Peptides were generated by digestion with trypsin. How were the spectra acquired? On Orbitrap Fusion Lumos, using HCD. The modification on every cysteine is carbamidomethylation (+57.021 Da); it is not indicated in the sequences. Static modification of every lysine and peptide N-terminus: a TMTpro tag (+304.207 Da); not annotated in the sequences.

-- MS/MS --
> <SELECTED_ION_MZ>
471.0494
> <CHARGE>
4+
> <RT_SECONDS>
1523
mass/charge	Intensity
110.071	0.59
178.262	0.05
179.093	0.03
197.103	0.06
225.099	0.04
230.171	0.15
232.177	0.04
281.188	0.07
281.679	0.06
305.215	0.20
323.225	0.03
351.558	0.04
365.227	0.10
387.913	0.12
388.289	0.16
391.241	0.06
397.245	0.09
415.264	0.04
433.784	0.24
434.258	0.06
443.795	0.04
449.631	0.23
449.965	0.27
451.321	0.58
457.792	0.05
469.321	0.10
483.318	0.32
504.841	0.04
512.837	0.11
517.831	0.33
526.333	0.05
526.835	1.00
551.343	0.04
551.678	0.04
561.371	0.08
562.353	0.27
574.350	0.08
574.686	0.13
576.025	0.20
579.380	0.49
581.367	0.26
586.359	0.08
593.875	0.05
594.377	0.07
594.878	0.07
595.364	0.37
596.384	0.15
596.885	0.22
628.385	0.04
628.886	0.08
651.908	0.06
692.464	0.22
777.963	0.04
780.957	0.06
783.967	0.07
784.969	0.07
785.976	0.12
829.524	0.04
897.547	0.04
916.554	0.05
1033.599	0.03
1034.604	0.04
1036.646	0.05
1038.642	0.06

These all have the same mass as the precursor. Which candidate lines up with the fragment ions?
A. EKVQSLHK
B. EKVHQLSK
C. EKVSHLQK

Pick C, EKVSHLQK. The number of matched b and y ions is 5 for A, 5 for B and 13 for C.

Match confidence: high, 99%
Labelled peaks: imm(H) (110.071), internal SH-CO (197.103), internal SH (225.099), y2-NH3^2 (281.679), cleaved tag (305.215), b5^3 (397.245), y4^2 (415.264), b2^2 (433.784), b1 (434.258), y1 (451.321), b3^2 (483.318), b4-H2O^2 (517.831), b4^2 (526.835), y2-H2O (561.371), y2-NH3 (562.353), y2 (579.380), b5-H2O^2 (586.359), b5^2 (595.364), b6^2 (651.908), y3 (692.464), y4 (829.524), y5 (916.554)